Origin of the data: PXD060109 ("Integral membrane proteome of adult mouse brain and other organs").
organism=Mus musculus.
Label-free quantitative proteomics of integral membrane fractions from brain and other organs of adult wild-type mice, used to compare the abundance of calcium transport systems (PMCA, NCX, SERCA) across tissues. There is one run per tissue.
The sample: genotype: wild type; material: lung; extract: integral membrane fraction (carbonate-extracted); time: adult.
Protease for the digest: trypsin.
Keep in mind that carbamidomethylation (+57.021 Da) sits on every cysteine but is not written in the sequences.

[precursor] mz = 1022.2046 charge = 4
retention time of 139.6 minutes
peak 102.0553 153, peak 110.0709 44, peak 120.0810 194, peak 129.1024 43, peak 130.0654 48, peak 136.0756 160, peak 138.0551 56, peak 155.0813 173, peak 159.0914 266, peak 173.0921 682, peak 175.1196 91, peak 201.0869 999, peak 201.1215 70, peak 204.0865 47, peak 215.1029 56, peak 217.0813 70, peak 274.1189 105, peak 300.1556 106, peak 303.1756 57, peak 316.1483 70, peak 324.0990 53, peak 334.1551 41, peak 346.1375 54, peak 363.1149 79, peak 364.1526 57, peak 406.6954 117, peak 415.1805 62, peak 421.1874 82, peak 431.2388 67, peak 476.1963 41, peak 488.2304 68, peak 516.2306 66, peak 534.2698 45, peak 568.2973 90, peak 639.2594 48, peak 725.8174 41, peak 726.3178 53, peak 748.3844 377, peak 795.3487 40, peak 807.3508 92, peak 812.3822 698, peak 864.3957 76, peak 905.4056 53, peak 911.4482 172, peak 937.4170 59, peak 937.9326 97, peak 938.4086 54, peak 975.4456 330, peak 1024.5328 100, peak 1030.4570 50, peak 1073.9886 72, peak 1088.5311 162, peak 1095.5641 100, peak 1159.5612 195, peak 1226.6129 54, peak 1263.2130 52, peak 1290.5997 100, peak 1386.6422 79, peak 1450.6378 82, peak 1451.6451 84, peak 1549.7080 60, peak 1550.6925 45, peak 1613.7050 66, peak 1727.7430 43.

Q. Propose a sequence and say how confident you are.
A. AEVDTFMFEGHDTTTSGISWFLYCMALYPM[Oxidation]HQQR 0.99

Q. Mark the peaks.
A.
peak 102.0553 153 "imm E", peak 110.0709 44 "imm H", peak 120.0810 194 "imm F", peak 129.1024 43 "?", peak 130.0654 48 "?", peak 136.0756 160 "imm Y", peak 138.0551 56 "?", peak 155.0813 173 "?", peak 159.0914 266 "imm W", peak 173.0921 682 "a2", peak 175.1196 91 "y1", peak 201.0869 999 "b2", peak 201.1215 70 "internal-IS", peak 204.0865 47 "?", peak 215.1029 56 "internal-VD", peak 217.0813 70 "internal-DT", peak 274.1189 105 "internal-SW", peak 300.1556 106 "b3", peak 303.1756 57 "y2", peak 316.1483 70 "internal-VDT", peak 324.0990 53 "internal-YC", peak 334.1551 41 "internal-WF", peak 346.1375 54 "internal-DTF-H2O", peak 363.1149 79 "internal-CMA", peak 364.1526 57 "internal-DTF", peak 406.6954 117 "y6++", peak 415.1805 62 "b4", peak 421.1874 82 "internal-SWF", peak 431.2388 67 "y3", peak 476.1963 41 "internal-CMAL", peak 488.2304 68 "y7++", peak 516.2306 66 "b5", peak 534.2698 45 "internal-ISWF", peak 568.2973 90 "y4", peak 639.2594 48 "?", peak 725.8174 41 "y11++", peak 726.3178 53 "y11++ iso1", peak 748.3844 377 "y6-CH4SO", peak 795.3487 40 "y6-NH3", peak 807.3508 92 "y12++", peak 812.3822 698 "y6", peak 864.3957 76 "?", peak 905.4056 53 "?", peak 911.4482 172 "y7-CH4SO", peak 937.4170 59 "y14++", peak 937.9326 97 "?", peak 938.4086 54 "?", peak 975.4456 330 "y7", peak 1024.5328 100 "y8-CH4SO", peak 1030.4570 50 "y15++", peak 1073.9886 72 "y16++", peak 1088.5311 162 "y8", peak 1095.5641 100 "y9-CH4SO", peak 1159.5612 195 "y9", peak 1226.6129 54 "y10-CH4SO", peak 1263.2130 52 "?", peak 1290.5997 100 "y10", peak 1386.6422 79 "y11-CH4SO", peak 1450.6378 82 "y11", peak 1451.6451 84 "y11 iso1", peak 1549.7080 60 "y12-CH4SO", peak 1550.6925 45 "?", peak 1613.7050 66 "y12", peak 1727.7430 43 "?".

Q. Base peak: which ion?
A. That peak, m/z 201.0869, is b2: the first 2 residues (AE), charge 1+.

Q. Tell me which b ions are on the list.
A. b2, b3, b4 and b5.